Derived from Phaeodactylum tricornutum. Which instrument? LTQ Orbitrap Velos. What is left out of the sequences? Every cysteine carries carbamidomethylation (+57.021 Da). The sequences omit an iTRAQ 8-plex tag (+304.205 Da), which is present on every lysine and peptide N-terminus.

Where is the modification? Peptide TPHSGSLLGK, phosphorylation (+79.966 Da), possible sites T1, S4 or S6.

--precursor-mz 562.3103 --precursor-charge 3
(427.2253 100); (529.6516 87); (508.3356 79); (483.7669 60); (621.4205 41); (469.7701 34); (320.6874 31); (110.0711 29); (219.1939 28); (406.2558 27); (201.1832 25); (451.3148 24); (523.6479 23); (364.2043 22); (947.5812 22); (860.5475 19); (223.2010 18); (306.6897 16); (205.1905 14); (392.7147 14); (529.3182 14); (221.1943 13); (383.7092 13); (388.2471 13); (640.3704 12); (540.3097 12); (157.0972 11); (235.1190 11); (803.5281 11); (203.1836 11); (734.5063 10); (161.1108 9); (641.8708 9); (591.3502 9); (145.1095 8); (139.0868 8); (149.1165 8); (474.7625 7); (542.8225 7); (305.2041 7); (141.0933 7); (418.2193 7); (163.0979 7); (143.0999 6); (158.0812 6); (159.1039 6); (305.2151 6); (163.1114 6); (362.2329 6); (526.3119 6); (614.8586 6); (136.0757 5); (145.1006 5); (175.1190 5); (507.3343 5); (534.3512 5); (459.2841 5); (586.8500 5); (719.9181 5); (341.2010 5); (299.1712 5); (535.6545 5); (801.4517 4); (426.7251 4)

Supporting ion data: b4²⁺ at 364.2043 and b5²⁺ at 392.7147. Fit: S6, not S4. b3²⁺ at 320.6874, b4²⁺ at 364.2043 and b1 at 406.2558 can be matched with the modification on S6, but not with it on T1. The residue carrying it is S6: TPHSGS(ph)LLGK.

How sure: 98%
Peak labels:
427.23	b6-H3PO4²⁺
529.65	precursor-H3PO4³⁺
508.34	y2
483.77	b7-H3PO4²⁺
621.42	y3
320.69	b3²⁺
110.07	H immonium
406.26	b1
451.31	y1
364.20	b4²⁺
947.58	y7-H3PO4
860.55	y6-H3PO4
392.71	b5²⁺
383.71	b5-H2O²⁺
640.37	b3
540.31	b8-H3PO4²⁺
235.12	int PH
803.53	y5-H3PO4
734.51	y4
591.35	y9-H3PO4²⁺
542.82	y8-H3PO4²⁺
305.22	intact tag